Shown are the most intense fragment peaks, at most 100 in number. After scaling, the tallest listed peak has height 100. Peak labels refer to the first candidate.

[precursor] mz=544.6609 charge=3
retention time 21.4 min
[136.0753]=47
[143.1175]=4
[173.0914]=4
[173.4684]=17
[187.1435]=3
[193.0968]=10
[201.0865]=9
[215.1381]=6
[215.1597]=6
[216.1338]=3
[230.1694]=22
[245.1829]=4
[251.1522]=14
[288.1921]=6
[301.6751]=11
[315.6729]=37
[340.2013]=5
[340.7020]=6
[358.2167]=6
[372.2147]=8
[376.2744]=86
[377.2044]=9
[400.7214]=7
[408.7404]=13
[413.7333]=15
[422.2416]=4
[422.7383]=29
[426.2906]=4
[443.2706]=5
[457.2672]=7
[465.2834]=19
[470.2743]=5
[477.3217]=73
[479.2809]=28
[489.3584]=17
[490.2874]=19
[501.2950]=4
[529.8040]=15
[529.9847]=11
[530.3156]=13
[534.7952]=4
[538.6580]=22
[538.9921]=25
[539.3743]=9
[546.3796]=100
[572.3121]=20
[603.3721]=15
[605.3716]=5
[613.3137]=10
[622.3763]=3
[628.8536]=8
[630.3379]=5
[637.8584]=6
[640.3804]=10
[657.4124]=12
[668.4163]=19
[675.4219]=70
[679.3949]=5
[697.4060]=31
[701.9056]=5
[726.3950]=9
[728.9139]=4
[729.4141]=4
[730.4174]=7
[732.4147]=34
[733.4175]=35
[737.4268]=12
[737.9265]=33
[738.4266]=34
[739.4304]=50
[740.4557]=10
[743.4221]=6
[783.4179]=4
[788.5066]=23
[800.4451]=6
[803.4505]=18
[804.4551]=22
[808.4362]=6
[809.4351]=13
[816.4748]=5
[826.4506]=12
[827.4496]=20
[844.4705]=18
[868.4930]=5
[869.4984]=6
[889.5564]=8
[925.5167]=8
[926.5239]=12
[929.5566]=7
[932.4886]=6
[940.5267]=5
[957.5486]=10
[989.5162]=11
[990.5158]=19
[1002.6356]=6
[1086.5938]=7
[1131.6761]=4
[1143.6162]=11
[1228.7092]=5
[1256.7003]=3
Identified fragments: 376.2744: y1, 489.3584: y2, 245.1829: y2²⁺, 546.3796: y3, 675.4219: y4, 788.5066: y5, 889.5564: y6, 1002.6356: y7, 1131.6761: y8, 501.2950: b2, 251.1522: b2²⁺, 630.3379: b3, 315.6729: b3²⁺, 743.4221: b4, 372.2147: b4²⁺, 844.4705: b5, 422.7383: b5²⁺, 957.5486: b6, 479.2809: b6²⁺, 1086.5938: b7, 1143.6162: b8, 572.3121: b8²⁺, 1256.7003: b9, 628.8536: b9²⁺, 657.4124: y4-H2O, 613.3137: b3-NH3, 726.3950: b4-NH3, 827.4496: b5-NH3, 413.7333: b5-H2O²⁺, 940.5267: b6-NH3, 470.2743: b6-H2O²⁺, 534.7952: b7-H2O²⁺, 816.4748: a5, 929.5566: a6, 1228.7092: a9, 538.6580: precursor-H2O³⁺, 187.1435: int(LT-CO), 215.1381: int(LT), 457.2672: int(ELTL), 230.1694: intact tag, 538.9921: precursor-H2O³⁺+i
Interpretation: (tmt)-RDELTLEGLK(tmt)
Confidence: 99%
Theoretical neutral mass: 1630.9660 Da | Error: -3.1 ppm | Backbone bonds with an ion: 8 of 9 | Neutral mass: 1630.961 Da
Probably mixed in: (tmt)-M(ox)LLEAEGYTK(tmt) (3+), giving 477.3217: y2, 490.2874: b2, 603.3721: b3, 640.3804: y3, 697.4060: y4, 732.4147: b4, 803.4505: b5, 826.4506: y5, 932.4886: b6, 989.5162: b7

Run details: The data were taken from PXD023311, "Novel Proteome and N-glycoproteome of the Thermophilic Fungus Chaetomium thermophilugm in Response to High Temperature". The sample was taken from Thermochaetoides thermophila. Recorded for this sample: strain: CGMCC 3.17990; material: mycelium; medium: CCM medium; time: 3 days growth; temperature: 30, 50 and 55 °C mixed in one TMT set; fraction: 17. The peptides result from digestion with trypsin. Acquisition: HCD on Q Exactive Plus.